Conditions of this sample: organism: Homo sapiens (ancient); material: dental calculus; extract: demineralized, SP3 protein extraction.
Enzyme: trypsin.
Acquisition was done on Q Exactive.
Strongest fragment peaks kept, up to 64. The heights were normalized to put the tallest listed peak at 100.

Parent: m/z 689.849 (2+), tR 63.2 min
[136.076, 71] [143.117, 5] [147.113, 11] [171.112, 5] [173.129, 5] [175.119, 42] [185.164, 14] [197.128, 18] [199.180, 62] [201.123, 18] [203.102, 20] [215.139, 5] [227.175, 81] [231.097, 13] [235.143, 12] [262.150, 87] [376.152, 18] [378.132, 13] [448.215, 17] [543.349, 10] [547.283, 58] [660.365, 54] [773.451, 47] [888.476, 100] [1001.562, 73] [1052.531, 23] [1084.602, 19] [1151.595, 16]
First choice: TEM[Oxidation]LDLIVADSR
Probability: 99%
Modifications: oxidation on M3; Monoisotopic mass: 1377.6810 Da; Intensity explained: 78%; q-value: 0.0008; Residues the ladder does not order: T1-E2, A9-D10
Assigned peaks: 175.119 is y(1); 262.150 is y(2); 448.215 is y(4); 547.283 is y(5); 660.365 is y(6); 773.451 is y(7); 888.476 is y(8); 1001.562 is y(9); 231.097 is b(2); 378.132 is b(3); 1084.602 is y(10)-CH4SO; 203.102 is a(2); 143.117 is int(VA-CO); 171.112 is int(VA); 199.180 is int(LI-CO); 227.175 is int(LI); 376.152 is int(M[Oxidation]LD)